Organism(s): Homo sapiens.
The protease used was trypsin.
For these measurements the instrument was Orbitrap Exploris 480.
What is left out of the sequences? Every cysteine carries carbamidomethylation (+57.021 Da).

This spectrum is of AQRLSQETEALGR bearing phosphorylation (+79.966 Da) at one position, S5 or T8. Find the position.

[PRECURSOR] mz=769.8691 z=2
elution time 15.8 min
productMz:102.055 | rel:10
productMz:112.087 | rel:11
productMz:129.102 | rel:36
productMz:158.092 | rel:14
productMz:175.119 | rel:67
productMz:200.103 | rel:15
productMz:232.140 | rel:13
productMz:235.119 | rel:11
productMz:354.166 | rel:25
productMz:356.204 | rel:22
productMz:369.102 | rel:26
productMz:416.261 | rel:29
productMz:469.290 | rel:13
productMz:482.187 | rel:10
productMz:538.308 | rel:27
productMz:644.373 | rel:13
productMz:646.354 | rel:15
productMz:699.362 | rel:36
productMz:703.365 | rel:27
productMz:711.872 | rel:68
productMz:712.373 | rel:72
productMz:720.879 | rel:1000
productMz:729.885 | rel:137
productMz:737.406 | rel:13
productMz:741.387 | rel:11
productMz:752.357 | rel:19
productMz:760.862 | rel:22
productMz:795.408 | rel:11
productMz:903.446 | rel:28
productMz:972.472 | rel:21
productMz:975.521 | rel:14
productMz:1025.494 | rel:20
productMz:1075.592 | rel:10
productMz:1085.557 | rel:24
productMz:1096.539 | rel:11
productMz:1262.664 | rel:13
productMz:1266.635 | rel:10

S5 accounts for y6 at 646.354 and y8 at 903.446, which T8 cannot do. The site is S5: AQRLS[Phospho]QETEALGR.

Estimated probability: 99%
Matched peaks: {"y1": 175.119, "y2": 232.140, "y4": 416.261, "y6": 646.354, "y8": 903.446, "b2": 200.103, "b3": 356.204, "b4": 469.290, "y1-NH3": 158.092, "y9-H3PO4": 972.472, "y10-H3PO4": 1085.557, "b5-H3PO4": 538.308, "b7-H3PO4": 795.408, "b9-H3PO4": 1025.494, "b10-H3PO4": 1096.539, "b12-H3PO4": 1266.635, "p-H3PO4²⁺": 720.879, "p-H2O²⁺": 760.862, "immonium E": 102.055, "immonium R-NH3": 112.087}